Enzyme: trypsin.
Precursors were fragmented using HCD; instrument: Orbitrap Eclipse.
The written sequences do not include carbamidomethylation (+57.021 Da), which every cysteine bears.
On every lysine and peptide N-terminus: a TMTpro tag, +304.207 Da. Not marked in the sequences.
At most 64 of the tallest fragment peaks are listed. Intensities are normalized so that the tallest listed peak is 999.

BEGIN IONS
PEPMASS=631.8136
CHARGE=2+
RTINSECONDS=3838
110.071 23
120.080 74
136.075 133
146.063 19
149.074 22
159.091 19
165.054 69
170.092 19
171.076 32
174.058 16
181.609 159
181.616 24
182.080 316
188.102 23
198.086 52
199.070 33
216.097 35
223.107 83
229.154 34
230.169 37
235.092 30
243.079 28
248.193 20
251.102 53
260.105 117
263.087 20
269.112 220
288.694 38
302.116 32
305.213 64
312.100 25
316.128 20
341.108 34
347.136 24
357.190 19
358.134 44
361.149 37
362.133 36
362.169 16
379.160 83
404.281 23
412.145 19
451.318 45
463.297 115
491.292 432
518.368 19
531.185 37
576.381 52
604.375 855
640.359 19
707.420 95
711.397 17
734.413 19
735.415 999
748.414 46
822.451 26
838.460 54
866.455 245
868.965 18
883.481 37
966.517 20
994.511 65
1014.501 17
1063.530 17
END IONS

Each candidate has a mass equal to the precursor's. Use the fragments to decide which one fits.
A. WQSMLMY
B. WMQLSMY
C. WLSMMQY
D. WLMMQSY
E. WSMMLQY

Answer: D
Ion matches (b and y): 2 for A, 2 for B, 4 for C, 7 for D and 2 for E.

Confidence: 0.99
Identified fragments: b3 735.415; b2 604.375; b1 491.292; y1 182.080; b4 866.455; y2 269.112; imm Y 136.075; internal-MQ 260.105; a1 463.297; a3 707.420; y3-H2O 379.160; b5 994.511; cleaved tag 305.213; a4 838.460; y2-H2O 251.102; a2 576.381; internal-QS-H2O 198.086; internal-QS 216.097; internal-MM-CO 235.092; internal-MQS 347.136; internal-QS-CO 188.102; internal-MM 263.087; a5 966.517; imm W 159.091; b6-H2O 1063.530